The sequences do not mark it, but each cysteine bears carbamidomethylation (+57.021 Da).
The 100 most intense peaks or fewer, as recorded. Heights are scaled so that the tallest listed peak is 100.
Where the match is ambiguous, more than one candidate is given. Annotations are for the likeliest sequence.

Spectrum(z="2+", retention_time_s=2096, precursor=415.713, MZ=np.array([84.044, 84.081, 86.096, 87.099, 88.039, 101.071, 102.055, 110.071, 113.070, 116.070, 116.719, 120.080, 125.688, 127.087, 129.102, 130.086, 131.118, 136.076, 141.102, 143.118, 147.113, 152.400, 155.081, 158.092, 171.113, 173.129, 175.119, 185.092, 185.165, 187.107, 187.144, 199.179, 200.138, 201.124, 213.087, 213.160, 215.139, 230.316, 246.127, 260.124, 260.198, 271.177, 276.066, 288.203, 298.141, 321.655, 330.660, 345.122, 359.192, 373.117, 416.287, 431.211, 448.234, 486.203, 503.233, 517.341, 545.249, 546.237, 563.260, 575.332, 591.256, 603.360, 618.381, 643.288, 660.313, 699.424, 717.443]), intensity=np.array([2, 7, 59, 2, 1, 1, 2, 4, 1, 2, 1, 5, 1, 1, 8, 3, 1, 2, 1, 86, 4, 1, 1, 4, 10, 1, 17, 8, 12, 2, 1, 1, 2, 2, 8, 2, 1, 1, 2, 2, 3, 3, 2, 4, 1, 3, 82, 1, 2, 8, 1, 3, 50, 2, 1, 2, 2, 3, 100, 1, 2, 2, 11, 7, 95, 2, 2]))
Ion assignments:
- 175.119: y1 +R
- 288.203: y2 +L
- 448.234: y3 +C
- 563.260: y4 +D
- 660.313: y5 +P
- 330.660: y5 2+
- 171.113: b2 +GL
- 158.092: y1-NH3
- 271.177: y2-NH3
- 431.211: y3-NH3
- 545.249: y4-H2O
- 546.237: y4-NH3
- 643.288: y5-NH3
- 321.655: y5-H2O 2+
- 143.118: a2
- 185.092: internal PD-CO
- 213.087: internal PD
- 276.066: internal DC
- 373.117: internal PDC
- 486.203: internal LPDC
- 86.096: imm(L/I)
- 88.039: imm(D)
- 87.099: imm(L/I) M+1
What it could be:
  GLPDCLR [0.99]
PTMs: only the fixed ones; Chemical formula: C34H59N11O11S; Theoretical neutral mass: 829.4116 Da; Explained intensity: 84%; Cleavages seen: 5 of 6; Species: Toxoplasma gondii

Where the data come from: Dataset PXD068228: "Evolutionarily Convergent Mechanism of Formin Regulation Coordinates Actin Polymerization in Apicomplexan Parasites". Sample from Toxoplasma gondii ME49. enzyme=trypsin. Spectrometer: Orbitrap Eclipse.